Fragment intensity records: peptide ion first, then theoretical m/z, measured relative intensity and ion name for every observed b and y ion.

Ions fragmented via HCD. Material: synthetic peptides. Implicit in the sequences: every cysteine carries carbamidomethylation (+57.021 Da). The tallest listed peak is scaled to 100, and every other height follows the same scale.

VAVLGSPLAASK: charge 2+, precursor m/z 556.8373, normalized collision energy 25
147.113|5 y1
171.113|44 b2
234.145|5 y2
270.181|61 b3
305.182|2 y3
376.219|2 y4
383.265|18 b4
422.250|4 y9(2+)
440.287|3 b5
471.785|23 y10(2+)
507.303|3 y11(2+)
527.319|2 b6
586.356|16 y6
673.388|14 y7
730.409|100 y8
843.493|55 y9
942.562|22 y10
1013.599|4 y11

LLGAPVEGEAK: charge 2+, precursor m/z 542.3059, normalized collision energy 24
147.113|5 y1
218.150|2 y2
227.175|40 b2
284.197|21 b3
355.234|22 b4
365.193|9 y7(2+)
400.711|2 y8(2+)
404.214|3 y4
485.764|9 y10(2+)
632.325|2 y6
729.378|73 y7
800.415|5 y8
857.436|100 y9
970.520|7 y10

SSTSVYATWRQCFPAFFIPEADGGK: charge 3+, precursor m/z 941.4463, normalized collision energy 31
147.113|4 y1
175.071|6 b2
204.134|3 y2
261.156|18 y3
276.119|3 b3
337.161|2 y7(2+)
363.151|4 b4
376.183|6 y4
447.220|13 y5
462.219|4 b5
624.817|4 y12(2+)
673.315|100 y7
696.320|2 b7
714.322|2 b12(2+)
778.366|1 y14(2+)
786.399|15 y8
842.395|4 y15(2+)
920.446|7 y16(2+)
933.468|16 y9
1013.486|4 y17(2+)
1064.010|6 y18(2+)
1080.536|10 y10
1099.528|7 y19(2+)
1139.548|3 b10
1151.573|5 y11
1181.060|16 y20(2+)
1230.594|3 y21(2+)
1248.626|19 y12
1267.607|3 b11
1274.110|3 y22(2+)
1427.637|4 b12
1574.706|7 b13

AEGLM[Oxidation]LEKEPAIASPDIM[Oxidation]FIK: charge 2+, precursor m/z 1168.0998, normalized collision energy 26
407.265|19 y3
518.228|13 b5
554.301|10 y4
631.312|10 b6
667.385|25 y5
760.355|34 b7
782.412|8 y6
879.464|26 y7
888.450|22 b8
964.971|12 b18(2+)
966.496|26 y8
983.007|10 y17(2+)
1017.492|77 b9
1037.534|40 y9
1068.060|16 y19(2+)
1114.545|10 b10
1298.666|25 b12
1318.708|100 y12
1369.703|13 b13
1447.750|32 y13
1456.735|38 b14
1575.845|12 y14
1668.815|13 b16
1704.888|10 y15

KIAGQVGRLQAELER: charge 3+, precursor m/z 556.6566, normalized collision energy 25
175.119|5 y1
242.186|9 b2
304.162|1 y2
313.223|2 b3
370.245|1 b4
405.751|1 b8(2+)
417.246|2 y3
498.303|1 b5
507.788|1 y8(2+)
526.322|1 b10(2+)
536.299|5 y9(2+)
561.841|1 b11(2+)
585.833|5 y10(2+)
597.372|1 b6
617.325|1 y5
626.362|2 b12(2+)
649.862|3 y11(2+)
678.373|17 y12(2+)
682.904|1 b13(2+)
713.892|100 y13(2+)
745.384|1 y6
747.425|3 b14(2+)
770.434|49 y14(2+)
858.468|1 y7

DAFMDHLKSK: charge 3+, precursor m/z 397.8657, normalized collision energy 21
147.113|2 y1
187.071|16 b2
234.145|1 y2
306.695|2 y5(2+)
334.140|2 b3
362.240|2 y3
364.208|4 y6(2+)
429.729|27 y7(2+)
475.324|2 y4
503.263|100 y8(2+)
538.781|7 y9(2+)
612.383|1 y5
727.410|5 y6

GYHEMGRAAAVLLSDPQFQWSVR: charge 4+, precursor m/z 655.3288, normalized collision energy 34
175.119|26 y1
274.187|6 y2
358.151|14 b3
361.219|25 y3
411.716|3 y6(2+)
416.182|2 b7(2+)
451.701|2 b8(2+)
522.738|73 b10(2+)
524.272|35 y8(2+)
547.299|58 y4
572.272|100 b11(2+)
618.234|3 b5
628.814|57 b12(2+)
675.357|49 y5
685.356|18 b13(2+)
711.374|3 y19(3+)
728.872|5 b14(2+)
754.388|2 y20(3+)
786.385|27 b15(2+)
822.426|77 y6
823.438|38 y14(2+)
834.912|3 b16(2+)
902.394|3 b8
950.484|15 y7
973.431|5 b9
1044.468|18 b10
1047.537|15 y8
1143.536|26 b11
1249.596|2 y10
1256.620|10 b12
1369.704|3 b13
1571.763|6 b15

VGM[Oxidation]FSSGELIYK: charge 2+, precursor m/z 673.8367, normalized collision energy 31
147.113|21 y1
157.097|14 b2
304.133|46 b3
310.176|61 y2
423.260|19 y3
451.201|5 b4
536.344|15 y4
538.233|2 b5
595.792|10 y10(2+)
624.302|2 y11(2+)
665.387|4 y5
722.408|23 y6
809.440|56 y7
896.472|100 y8
924.413|4 b9
1037.497|2 b10
1043.541|90 y9
1190.576|3 y10
1247.598|17 y11